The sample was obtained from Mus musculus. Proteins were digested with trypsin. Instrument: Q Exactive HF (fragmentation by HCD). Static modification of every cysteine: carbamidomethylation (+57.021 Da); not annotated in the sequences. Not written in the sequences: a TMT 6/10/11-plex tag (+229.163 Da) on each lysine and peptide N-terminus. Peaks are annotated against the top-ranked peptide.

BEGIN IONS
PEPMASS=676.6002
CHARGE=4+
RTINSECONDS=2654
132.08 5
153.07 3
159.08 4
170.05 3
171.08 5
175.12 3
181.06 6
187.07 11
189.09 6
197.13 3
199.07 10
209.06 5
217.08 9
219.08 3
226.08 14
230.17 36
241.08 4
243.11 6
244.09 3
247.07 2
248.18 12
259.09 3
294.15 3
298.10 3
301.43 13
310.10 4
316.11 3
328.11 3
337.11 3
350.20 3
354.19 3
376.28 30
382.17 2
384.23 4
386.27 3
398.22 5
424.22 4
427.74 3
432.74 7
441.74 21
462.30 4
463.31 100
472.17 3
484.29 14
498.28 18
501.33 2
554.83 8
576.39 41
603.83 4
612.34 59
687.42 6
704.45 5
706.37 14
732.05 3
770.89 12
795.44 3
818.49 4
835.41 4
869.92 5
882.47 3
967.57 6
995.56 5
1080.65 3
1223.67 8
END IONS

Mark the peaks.
159.08,AS internal
187.07,GE internal
189.09,ES-CO internal
199.07,ES-H2O internal
217.08,ES internal
219.08,DM-CO internal
226.08,EN-H2O internal
230.17,cleaved tag
241.08,EE-H2O internal
243.11,NQ internal
244.09,EN internal
247.07,DM internal
259.09,EE internal
298.10,GEE-H2O internal
316.11,GEE internal
354.19,b4-NH3++
376.28,y1+
386.27,b1+
398.22,b5++
432.74,b6-H2O++
441.74,b6++
463.31,y2+
498.28,b7++
554.83,b8++
576.39,y3+
603.83,b9-NH3++
612.34,b9++
687.42,y4-NH3+
704.45,y4+
706.37,b11++
770.89,b12++
795.44,b5+
818.49,y5+
835.41,b13++
869.92,b14-H2O++
882.47,b6+
967.57,a7+
995.56,b7+
1223.67,b9+

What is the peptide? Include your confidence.
1. RSHNASIIDMGEESENQLSK	99%

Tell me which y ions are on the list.
y1, y2, y3, y4 and y5.

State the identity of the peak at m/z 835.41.
For m/z 835.41, the assignment is b13++: the first 13 residues (RSHNASIIDMGEE), charge 2+.

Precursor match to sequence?
The deviation from the calculated m/z of 676.5998 is +0.6 ppm.

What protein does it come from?
Calcium-dependent secretion activator 1 (Cadps, Q80TJ1), residues 370 to 389.